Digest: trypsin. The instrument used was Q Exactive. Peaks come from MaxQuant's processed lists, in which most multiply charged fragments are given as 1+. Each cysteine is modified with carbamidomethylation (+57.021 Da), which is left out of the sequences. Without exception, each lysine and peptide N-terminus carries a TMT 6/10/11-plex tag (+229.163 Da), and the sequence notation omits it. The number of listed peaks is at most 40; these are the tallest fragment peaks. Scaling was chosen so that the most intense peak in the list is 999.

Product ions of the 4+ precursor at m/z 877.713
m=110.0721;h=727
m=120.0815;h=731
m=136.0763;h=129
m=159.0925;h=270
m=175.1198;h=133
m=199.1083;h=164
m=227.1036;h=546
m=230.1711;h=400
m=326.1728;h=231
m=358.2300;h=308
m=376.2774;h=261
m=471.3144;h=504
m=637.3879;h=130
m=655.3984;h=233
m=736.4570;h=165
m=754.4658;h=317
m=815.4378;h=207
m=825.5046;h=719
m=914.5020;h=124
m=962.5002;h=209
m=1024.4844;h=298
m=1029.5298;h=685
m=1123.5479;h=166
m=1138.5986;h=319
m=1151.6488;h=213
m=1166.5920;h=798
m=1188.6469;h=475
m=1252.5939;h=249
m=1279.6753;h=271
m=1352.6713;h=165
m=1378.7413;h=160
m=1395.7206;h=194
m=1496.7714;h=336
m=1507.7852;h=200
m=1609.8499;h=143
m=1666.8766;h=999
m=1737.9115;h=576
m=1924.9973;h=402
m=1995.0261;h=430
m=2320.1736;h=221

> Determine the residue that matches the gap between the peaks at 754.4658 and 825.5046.
The interval measures 71.0388 and matches alanine (A), residue mass 71.0371.

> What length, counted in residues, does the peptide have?
The peptide has 25 residues.

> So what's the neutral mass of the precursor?
From (m/z − 1.00728) × 4 we get 3506.823 Da.

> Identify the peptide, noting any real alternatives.
QIPSVAFTDPEVAWAGLTEDECKEK 0.99

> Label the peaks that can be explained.
Imm-F 120.0815, Imm-W 159.0925, internal-PE-CO 199.1083, internal-PE 227.1036, tag ion 230.1711, internal-PEV 326.1728, b(1) 358.2300, y(1) 376.2774, b(2) 471.3144, b(4)-H2O 637.3879, b(4) 655.3984, b(5)-H2O 736.4570, b(5) 754.4658, b(6) 825.5046, y(12) 2+ 962.5002, y(5) 1151.6488, b(9) 1188.6469, y(7) 1395.7206, y(8) 1496.7714, y(9) 1609.8499, y(10) 1666.8766, y(11) 1737.9115, y(13) 1995.0261, y(16) 2320.1736

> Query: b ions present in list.
b1, b2, b4, b5, b6 and b9.

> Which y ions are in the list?
y1, y5, y7, y8, y9, y10, y11, y12, y13 and y16.

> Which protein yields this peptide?
Dihydrolipoyl dehydrogenase (pdhL, Q0KBV8), residues 468 to 492.